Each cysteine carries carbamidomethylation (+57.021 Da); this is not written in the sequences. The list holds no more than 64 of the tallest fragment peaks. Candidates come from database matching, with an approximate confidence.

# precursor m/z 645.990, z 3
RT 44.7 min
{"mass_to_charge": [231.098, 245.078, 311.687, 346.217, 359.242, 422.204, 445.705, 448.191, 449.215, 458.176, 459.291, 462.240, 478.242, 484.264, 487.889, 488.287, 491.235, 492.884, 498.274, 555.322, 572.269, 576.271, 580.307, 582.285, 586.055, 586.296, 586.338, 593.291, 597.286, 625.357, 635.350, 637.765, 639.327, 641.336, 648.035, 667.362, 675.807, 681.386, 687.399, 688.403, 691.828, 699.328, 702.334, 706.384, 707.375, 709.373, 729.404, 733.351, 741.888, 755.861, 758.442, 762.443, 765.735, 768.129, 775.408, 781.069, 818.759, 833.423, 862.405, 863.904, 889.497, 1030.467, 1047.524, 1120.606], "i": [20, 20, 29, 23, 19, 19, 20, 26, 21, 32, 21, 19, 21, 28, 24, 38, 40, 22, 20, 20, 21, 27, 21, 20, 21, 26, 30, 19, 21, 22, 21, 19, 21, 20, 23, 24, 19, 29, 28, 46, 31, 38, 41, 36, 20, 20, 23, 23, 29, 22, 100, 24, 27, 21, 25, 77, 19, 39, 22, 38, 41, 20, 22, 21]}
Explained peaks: {"y4": 459.29, "y6": 687.40, "y7": 758.44, "y8": 889.50, "b7": 733.35, "b9-NH3": 1030.47}
Assignment: AAIDNFTQWMAVELAQK
Confidence: 90%
Not ruled out: nothing close
Formula: C87H134N22O26S; Theoretical neutral mass: 1934.9560 Da; Observed mass: 1934.948 Da

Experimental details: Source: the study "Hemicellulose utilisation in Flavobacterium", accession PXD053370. Organism of origin: Flavobacterium sp. F52. Sample details: strain: DSM2064 (UW101); material: whole cells; medium: minimal A medium with xyloglucan. The proteins had been digested by trypsin. Instrument for these spectra: Orbitrap Fusion.